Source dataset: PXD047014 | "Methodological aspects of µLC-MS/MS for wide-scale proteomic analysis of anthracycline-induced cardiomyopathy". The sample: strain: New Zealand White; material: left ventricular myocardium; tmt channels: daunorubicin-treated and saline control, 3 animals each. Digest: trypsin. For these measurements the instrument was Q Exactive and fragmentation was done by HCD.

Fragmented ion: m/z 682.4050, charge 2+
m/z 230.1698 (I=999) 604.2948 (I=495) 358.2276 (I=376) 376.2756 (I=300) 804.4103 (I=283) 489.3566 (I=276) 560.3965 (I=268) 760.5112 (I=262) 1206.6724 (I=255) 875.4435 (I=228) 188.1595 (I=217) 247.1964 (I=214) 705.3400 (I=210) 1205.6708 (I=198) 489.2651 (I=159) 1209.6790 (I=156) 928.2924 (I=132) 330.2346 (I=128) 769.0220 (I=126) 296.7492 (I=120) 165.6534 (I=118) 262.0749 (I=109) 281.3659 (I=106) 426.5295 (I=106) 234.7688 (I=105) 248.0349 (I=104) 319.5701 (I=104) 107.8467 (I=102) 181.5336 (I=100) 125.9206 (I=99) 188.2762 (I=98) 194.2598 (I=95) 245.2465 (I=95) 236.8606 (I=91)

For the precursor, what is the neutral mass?
1362.795 Da, from (m/z − 1.00728) × 2.

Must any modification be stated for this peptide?
Yes - a TMT 6/10/11-plex tag on the N-terminus and a TMT 6/10/11-plex tag on K8.

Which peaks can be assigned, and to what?
376.2756 y_1; 489.3566 y_2; 560.3965 y_3; 330.2346 y_4²⁺; 760.5112 y_5; 358.2276 b_1; 489.2651 b_2; 604.2948 b_3; 705.3400 b_4; 804.4103 b_5; 875.4435 b_6; 230.1698 cleaved tag

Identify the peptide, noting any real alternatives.
1) [TMT6plex]-QMDTVALK[TMT6plex], probability 0.99